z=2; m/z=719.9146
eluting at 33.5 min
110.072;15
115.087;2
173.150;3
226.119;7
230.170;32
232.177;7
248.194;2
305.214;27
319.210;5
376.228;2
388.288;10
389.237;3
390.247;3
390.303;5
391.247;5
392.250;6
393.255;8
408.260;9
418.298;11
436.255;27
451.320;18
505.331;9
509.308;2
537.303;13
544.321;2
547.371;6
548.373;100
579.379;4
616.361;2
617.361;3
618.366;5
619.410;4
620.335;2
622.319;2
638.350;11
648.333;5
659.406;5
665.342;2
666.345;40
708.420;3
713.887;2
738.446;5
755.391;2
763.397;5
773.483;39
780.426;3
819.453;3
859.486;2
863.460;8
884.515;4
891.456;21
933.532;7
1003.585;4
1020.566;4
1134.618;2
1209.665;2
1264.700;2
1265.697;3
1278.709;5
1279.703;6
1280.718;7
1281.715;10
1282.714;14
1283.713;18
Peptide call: (tmtpro)-MTEPQPK(tmtpro)
Reliability: 0.99
Elemental formula: C51[13C]14H109N11[15N]4O18S
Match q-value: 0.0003
Neutral mass: 1437.815 Da
Order not fixed by the main ion series: none
Peaks accounted for: {"y2": 548.373, "b3": 666.345, "y4": 773.483, "b1": 436.255, "intact tag": 305.214, "b5": 891.456, "y1": 451.320, "b2": 537.303, "a3": 638.350, "a1": 408.260, "a5": 863.460, "int. PQ": 226.119, "b4": 763.397, "b3-H2O": 648.333, "y3-NH3": 659.406, "y5-H2O": 884.515, "a2": 509.308}

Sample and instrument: Sample: Arabidopsis thaliana. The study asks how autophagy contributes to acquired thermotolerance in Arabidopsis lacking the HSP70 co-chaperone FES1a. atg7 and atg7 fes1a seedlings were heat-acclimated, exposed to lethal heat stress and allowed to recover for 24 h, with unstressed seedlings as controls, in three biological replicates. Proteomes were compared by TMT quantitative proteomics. Sample conditions: material: seedlings; medium: MS solid medium. The protease used was trypsin. Setup: Q Exactive HF, HCD.